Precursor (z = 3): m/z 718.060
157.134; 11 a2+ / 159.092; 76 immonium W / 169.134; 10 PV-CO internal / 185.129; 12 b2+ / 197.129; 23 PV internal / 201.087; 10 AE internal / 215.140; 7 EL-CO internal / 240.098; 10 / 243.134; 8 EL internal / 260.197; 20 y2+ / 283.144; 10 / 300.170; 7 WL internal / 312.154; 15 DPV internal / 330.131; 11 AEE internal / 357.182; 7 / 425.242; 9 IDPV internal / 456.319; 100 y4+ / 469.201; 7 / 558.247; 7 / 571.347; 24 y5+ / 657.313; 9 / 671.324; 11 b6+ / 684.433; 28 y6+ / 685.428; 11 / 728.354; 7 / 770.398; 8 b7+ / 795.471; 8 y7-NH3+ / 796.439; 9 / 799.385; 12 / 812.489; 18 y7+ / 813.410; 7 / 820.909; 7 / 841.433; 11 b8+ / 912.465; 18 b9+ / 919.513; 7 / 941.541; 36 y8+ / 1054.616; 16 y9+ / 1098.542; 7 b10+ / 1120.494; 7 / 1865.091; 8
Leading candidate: IAEELDVAAWLEQIDPVIK
How sure: high
Modified residues: none | Molecular formula: C99H158N22O31 | Theoretical neutral mass: 2151.1463 Da | Explained intensity: 80% | Bonds covered: 12 of 18 | Measured neutral mass: 2151.158 Da | Residues whose order the peaks leave open: I1-A2, E3-D6, P16-V17, I18-K19

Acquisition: Enzyme used for proteolysis: trypsin. Fragment ions were generated by HCD.